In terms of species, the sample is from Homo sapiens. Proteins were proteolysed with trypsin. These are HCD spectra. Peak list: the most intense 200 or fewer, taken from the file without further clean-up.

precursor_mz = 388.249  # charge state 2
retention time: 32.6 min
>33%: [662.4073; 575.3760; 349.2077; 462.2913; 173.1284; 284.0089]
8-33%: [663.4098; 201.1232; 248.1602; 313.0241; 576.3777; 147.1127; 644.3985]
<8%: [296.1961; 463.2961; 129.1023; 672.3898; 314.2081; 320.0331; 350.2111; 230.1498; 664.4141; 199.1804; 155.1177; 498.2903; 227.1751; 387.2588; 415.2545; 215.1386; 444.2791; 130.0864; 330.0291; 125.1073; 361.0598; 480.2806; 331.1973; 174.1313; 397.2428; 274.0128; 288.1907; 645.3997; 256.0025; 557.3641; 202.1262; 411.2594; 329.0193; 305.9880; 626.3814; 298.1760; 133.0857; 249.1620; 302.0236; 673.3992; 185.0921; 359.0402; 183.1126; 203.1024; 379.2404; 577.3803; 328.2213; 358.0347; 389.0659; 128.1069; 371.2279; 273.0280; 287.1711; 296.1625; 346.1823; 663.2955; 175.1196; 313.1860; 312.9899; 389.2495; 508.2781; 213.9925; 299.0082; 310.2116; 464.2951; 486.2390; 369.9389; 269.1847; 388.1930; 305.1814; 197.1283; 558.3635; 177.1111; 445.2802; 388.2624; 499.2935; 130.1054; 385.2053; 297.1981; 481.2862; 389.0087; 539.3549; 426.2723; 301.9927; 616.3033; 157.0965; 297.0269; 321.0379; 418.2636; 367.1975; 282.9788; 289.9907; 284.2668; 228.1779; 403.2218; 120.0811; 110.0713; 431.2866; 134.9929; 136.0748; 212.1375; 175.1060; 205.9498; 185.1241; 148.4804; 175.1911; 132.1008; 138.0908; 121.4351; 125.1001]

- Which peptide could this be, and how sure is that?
    LSIITTK: secure

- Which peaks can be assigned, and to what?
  {"147.11": "y1", "248.16": "y2", "349.21": "y3", "462.29": "y4", "575.38": "y5", "288.19": "y5++", "662.41": "y6", "201.12": "b2", "314.21": "b3", "129.10": "y1-H2O", "130.09": "y1-NH3", "230.15": "y2-H2O", "331.20": "y3-H2O", "444.28": "y4-H2O", "557.36": "y5-H2O", "644.40": "y6-H2O", "183.11": "b2-H2O", "296.20": "b3-H2O", "173.13": "a2", "379.24": "p-H2O++", "175.11": "int(TT-CO)", "185.09": "int(TT-H2O)", "197.13": "int(IT-H2O)", "199.18": "int(II-CO)", "203.10": "int(TT)", "215.14": "int(IT)", "227.18": "int(II)", "310.21": "int(IIT-H2O)", "328.22": "int(IIT)", "415.25": "int(SIIT)", "130.11": "y1-H2O iso1", "174.13": "a2 iso1", "202.13": "b2 iso1", "228.18": "int(II) iso1", "249.16": "y2 iso1", "297.20": "b3-H2O iso1", "350.21": "y3 iso1", "445.28": "y4-H2O iso1", "463.30": "y4 iso1", "464.30": "y4 iso2", "558.36": "y5-H2O iso1", "576.38": "y5 iso1", "577.38": "y5 iso2", "645.40": "y6-H2O iso1", "663.41": "y6 iso1", "664.41": "y6 iso2"}

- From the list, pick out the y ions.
  y1, y2, y3, y4, y5 and y6.